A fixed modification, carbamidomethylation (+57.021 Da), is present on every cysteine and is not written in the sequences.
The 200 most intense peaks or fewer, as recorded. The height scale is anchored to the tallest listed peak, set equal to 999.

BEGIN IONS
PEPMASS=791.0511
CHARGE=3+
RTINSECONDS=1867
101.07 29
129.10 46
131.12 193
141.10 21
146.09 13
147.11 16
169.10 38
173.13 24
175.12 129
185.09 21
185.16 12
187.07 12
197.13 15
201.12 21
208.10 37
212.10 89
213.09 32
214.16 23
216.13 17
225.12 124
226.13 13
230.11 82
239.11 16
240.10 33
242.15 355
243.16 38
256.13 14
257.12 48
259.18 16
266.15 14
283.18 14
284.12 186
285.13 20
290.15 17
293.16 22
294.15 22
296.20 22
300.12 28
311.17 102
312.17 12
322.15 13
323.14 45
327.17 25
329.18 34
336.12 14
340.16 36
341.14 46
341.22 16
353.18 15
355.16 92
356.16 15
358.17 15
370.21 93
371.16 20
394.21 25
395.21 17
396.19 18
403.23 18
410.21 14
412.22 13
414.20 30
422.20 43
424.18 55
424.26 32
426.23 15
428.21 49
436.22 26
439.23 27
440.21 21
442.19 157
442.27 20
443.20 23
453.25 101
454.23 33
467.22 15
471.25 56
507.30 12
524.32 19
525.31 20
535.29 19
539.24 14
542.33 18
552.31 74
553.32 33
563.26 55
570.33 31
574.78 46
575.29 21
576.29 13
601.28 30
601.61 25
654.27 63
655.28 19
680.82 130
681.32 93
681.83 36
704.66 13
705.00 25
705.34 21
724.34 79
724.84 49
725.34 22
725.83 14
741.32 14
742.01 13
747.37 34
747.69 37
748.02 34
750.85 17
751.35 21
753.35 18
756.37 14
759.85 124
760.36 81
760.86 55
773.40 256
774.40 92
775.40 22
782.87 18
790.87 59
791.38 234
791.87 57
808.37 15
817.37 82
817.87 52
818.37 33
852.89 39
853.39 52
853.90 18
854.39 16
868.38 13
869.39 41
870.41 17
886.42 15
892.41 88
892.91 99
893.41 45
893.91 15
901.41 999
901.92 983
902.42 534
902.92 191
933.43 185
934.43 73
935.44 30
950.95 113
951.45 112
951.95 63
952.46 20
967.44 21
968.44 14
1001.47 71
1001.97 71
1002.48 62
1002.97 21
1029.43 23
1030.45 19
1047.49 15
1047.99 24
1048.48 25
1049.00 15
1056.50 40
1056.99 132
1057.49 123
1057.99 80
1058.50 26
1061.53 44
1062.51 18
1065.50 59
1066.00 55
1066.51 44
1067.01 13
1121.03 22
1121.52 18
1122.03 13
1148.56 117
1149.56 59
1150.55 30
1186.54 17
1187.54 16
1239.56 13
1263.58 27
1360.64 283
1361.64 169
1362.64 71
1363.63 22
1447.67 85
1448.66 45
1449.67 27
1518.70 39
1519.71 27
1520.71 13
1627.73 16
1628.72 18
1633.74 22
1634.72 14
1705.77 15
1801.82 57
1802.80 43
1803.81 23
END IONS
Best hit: LQQTVPADASPDSKCPICLDR 99%
PTMs: only the fixed ones | Chemical formula: C98H163N29O35S2 | Backbone bonds with an ion: 18 of 20 | Measured neutral mass: 2370.131 Da | Stretches of unproven order: L1-Q2, P16-I17
Peak labels: y1 (175.12), y2 (290.15), y3 (403.23), y4 (563.26), y6 (773.40), y7 (933.43), y7^2 (467.22), y8 (1061.53), y9 (1148.56), y9^2 (574.78), y10 (1263.58), y11 (1360.64), y11^2 (680.82), y12 (1447.67), y12^2 (724.34), y13 (1518.70), y13^2 (759.85), y14 (1633.74), y14^2 (817.37), y15^2 (852.89), y16 (1801.82), y16^2 (901.41), y17^2 (950.95), y18^2 (1001.47), y19^2 (1065.50), b2 (242.15), b3 (370.21), b4 (471.25), b5 (570.33), y6-17 (756.37), y13-18^2 (750.85), y14-18^2 (808.37), y16-18^2 (892.41), y19-18^2 (1056.50), y19-17^2 (1056.99), y20-17^2 (1121.03), b2-17 (225.12), b3-17 (353.18), b4-18 (453.25), b4-17 (454.23), b5-18 (552.31), a2 (214.16), a5 (542.33), internal PA-28 (141.10), internal PA (169.10), internal TV-28 (173.13), internal SP (185.09), internal AD (187.07), internal VP (197.13), internal TV (201.12), internal QT-18 (212.10), internal PD (213.09), internal SK (216.13), internal QT (230.11), internal ASP (256.13), internal QQ (257.12), internal PAD (284.12), internal SPD (300.12), internal QTV-18 (311.17), internal QTV (329.18), internal QQT-18 (340.16), internal PADA (355.16), internal QQT (358.17), internal QTVP (426.23), internal PDSK (428.21), internal PADAS (442.19), internal PADASP (539.24), imm Q (101.07), b2-17 M+1 (226.13), b2 M+1 (243.16), internal PAD M+1 (285.13), internal QTV-18 M+1 (312.17), internal PADA M+1 (356.16), internal PADAS M+1 (443.20), b5-18 M+1 (553.32), y9^2 M+1 (575.29), y11^2 M+1 (681.32), y11^2 M+2 (681.83), y12^2 M+1 (724.84), y12^2 M+2 (725.34), y13-18^2 M+1 (751.35), y13^2 M+1 (760.36), y13^2 M+2 (760.86), y6 M+1 (774.40), y6 M+2 (775.40), y14^2 M+1 (817.87), y14^2 M+2 (818.37), y15^2 M+1 (853.39), y15^2 M+2 (853.90), y16-18^2 M+1 (892.91), y16-18^2 M+2 (893.41), y16-18^2 M+3 (893.91), y16^2 M+1 (901.92), y16^2 M+2 (902.42), y16^2 M+3 (902.92), y7 M+1 (934.43), y7 M+2 (935.44), y17^2 M+1 (951.45), y17^2 M+2 (951.95), y17^2 M+3 (952.46), y18^2 M+1 (1001.97), y18^2 M+2 (1002.48), y18^2 M+3 (1002.97), y19-17^2 M+1 (1057.49), y19-17^2 M+2 (1057.99), y19-17^2 M+3 (1058.50), y19^2 M+1 (1066.00), y9 M+1 (1149.56), y11 M+1 (1361.64), y11 M+2 (1362.64), y11 M+3 (1363.63), y13 M+1 (1519.71), y13 M+2 (1520.71)

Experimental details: Recorded for this sample: run type: standard. Method used for fragmentation: HCD. These are synthetic peptides, not a digest.